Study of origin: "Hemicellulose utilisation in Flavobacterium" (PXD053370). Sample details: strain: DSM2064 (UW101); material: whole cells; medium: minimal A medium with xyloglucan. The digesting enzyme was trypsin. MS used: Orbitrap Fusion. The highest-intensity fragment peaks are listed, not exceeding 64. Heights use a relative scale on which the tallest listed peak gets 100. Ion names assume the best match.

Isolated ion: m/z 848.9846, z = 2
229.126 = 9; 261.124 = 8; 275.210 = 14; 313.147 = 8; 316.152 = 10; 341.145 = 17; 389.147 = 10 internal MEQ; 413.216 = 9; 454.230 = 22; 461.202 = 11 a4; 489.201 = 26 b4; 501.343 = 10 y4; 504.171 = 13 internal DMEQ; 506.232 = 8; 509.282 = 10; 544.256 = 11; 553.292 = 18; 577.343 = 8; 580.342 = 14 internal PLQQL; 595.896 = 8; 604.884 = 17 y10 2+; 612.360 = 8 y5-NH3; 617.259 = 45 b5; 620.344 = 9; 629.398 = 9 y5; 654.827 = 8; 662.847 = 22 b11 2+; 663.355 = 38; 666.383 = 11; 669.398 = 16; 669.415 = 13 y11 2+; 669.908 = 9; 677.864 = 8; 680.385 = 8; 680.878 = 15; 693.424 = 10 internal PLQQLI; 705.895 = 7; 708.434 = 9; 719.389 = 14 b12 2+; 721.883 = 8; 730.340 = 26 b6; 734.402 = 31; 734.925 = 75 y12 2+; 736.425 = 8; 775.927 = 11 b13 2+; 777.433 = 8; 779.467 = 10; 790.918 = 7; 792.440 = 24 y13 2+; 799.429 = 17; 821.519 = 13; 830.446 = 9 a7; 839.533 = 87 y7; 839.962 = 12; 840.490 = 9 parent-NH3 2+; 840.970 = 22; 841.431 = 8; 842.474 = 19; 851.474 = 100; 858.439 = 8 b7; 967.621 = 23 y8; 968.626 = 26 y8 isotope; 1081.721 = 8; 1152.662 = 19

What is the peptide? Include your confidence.
IDMEQLKPLQQLIK, 99%

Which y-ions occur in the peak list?
y4, y5, y7, y8, y10, y11, y12 and y13.

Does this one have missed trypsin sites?
No missed sites.